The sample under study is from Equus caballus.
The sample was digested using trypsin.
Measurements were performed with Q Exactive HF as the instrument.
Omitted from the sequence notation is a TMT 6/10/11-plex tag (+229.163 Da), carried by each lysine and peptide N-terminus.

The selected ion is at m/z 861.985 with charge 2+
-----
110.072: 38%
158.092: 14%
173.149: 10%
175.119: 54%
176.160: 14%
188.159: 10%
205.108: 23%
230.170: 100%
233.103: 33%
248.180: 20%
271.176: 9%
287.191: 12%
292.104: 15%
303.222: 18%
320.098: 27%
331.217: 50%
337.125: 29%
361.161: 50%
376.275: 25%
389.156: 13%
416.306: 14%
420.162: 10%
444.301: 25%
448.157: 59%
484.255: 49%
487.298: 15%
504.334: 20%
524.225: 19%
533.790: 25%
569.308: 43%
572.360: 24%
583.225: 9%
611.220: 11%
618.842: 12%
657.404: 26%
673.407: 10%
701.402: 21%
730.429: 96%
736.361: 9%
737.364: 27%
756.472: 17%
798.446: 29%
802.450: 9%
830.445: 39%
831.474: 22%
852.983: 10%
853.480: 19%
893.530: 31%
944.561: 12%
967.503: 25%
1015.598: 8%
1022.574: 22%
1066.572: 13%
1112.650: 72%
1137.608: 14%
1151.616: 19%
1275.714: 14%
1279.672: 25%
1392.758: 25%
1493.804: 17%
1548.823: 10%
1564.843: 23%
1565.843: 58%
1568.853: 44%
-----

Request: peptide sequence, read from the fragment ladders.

From precursor m/z 861.985 and charge 2+, the neutral mass comes to 1721.955 Da.

The y series is read from the C-terminus and starts from water plus a proton (19.018):
y1 175.119: +156.101 = R
y 487.298: +312.179 = a stretch that the mass alone does not identify
y 657.404: +170.106 = maybe A + V, or G + L/I; order not shown
y 756.472: +99.068 = V
y 893.530: +137.058 = H
y 1022.574: +129.044 = E
y 1151.616: +129.042 = E
y 1279.672: +128.056 = Q
y 1392.758: +113.086 = L/I
Difference between MH+ and the last y ion: 330.20 = T with the terminal +229.16

b series, read from the N-terminus, starting from a proton (1.007):
b1 331.217: +330.210 = T with the terminal +229.16
b2 444.301: +113.084 = L/I
b3 572.360: +128.059 = Q
b4 701.402: +129.042 = E
b5 830.445: +129.043 = E
b6 967.503: +137.058 = H
b7 1066.572: +99.069 = V
b8 1137.608: +71.036 = A

From b 1137.608, y 487.298 and the neutral mass: 99.06 = V

These singly charged ions give only part of the sequence: TLQEEHVAV(312.179 Da)R. Read L as L or I.

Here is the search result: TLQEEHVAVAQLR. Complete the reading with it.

312.179 Da is AQL, whose residues add up to 312.180.
The whole peptide comes to 1721.963 Da, against 1721.955 measured.

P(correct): 99%
Annotation: 110.072 immonium H | 158.092 y(1)-NH3 | 175.119 y(1) | 230.170 tag ion | 271.176 y(2)-NH3 | 303.222 a(1) | 331.217 b(1) | 416.306 a(2) | 444.301 b(2) | 484.255 b(6)^2 | 487.298 y(4) | 533.790 b(7)^2 | 569.308 b(8)^2 | 572.360 b(3) | 618.842 b(9)^2 | 657.404 y(6) | 673.407 a(4) | 701.402 b(4) | 756.472 y(7) | 802.450 a(5) | 830.445 b(5) | 852.983 parent-H2O^2 | 853.480 parent-NH3^2 | 893.530 y(8) | 967.503 b(6) | 1022.574 y(9) | 1066.572 b(7) | 1137.608 b(8) | 1151.616 y(10) | 1279.672 y(11) | 1392.758 y(12)